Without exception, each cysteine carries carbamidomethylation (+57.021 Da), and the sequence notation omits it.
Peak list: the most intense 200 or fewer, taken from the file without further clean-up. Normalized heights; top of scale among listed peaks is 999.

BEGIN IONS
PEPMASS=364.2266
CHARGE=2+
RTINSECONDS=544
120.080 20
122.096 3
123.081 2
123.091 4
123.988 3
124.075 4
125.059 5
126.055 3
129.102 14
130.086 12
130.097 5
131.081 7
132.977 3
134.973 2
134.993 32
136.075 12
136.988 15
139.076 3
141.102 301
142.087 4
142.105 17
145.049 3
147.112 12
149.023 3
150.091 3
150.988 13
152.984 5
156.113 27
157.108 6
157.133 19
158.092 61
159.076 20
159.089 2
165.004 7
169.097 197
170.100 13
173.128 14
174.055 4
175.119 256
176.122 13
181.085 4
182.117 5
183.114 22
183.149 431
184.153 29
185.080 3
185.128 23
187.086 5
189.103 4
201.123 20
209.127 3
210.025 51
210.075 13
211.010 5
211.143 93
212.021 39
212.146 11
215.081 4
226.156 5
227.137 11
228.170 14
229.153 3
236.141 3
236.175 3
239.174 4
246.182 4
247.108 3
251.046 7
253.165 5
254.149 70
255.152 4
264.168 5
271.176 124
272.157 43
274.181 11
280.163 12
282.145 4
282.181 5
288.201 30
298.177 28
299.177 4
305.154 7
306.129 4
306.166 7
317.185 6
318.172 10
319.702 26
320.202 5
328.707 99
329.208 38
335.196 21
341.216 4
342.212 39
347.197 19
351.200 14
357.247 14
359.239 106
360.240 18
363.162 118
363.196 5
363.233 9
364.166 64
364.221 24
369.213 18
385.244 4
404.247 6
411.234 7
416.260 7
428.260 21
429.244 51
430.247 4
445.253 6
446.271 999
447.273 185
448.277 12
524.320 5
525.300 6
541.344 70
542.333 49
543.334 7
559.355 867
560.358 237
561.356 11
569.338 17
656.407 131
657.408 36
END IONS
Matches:
1) APLSALR	almost certain, 99%
PTMs: none
Molecular formula: C32H58N10O9
Precursor error: -0.2 ppm
Intensity explained: 86%
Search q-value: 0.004
Order not fixed by the main ion series: none
Peak assignments: SA-CO internal = 131.081 | a2 = 141.102 | a2 isotope = 142.105 | y1-H2O = 157.108 | AL-CO internal = 157.133 | y1-NH3 = 158.092 | SA internal = 159.076 | b2 = 169.097 | b2 isotope = 170.100 | LS-CO internal = 173.128 | y1 = 175.119 | y1 isotope = 176.122 | LS-H2O internal = 183.114 | PL-CO internal = 183.149 | PL-CO internal isotope = 184.153 | AL internal = 185.128 | LS internal = 201.123 | PL internal = 211.143 | PL internal isotope = 212.146 | LSA-H2O internal = 254.149 | LSA-H2O internal isotope = 255.152 | b3-H2O = 264.168 | y2-NH3 = 271.176 | LSA internal = 272.157 | PLS-H2O internal = 280.163 | b3 = 282.181 | y2 = 288.201 | PLS internal = 298.177 | y6-H2O^2 = 319.702 | y6-H2O^2 isotope = 320.202 | y6^2 = 328.707 | y6^2 isotope = 329.208 | a4 = 341.216 | y3-NH3 = 342.212 | b4-H2O = 351.200 | y3 = 359.239 | y3 isotope = 360.240 | b4 = 369.213 | LSAL internal = 385.244 | y4-H2O = 428.260 | y4-NH3 = 429.244 | y4-NH3 isotope = 430.247 | y4 = 446.271 | y4 isotope = 447.273 | y4 2nd isotope = 448.277 | y5-H2O = 541.344 | y5-NH3 = 542.333 | y5-NH3 isotope = 543.334 | y5 = 559.355 | y5 isotope = 560.358 | y5 2nd isotope = 561.356 | y6 = 656.407 | y6 isotope = 657.408

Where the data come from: Peptides were produced with trypsin as the protease. Spectra were recorded on Q Exactive HF using HCD fragmentation.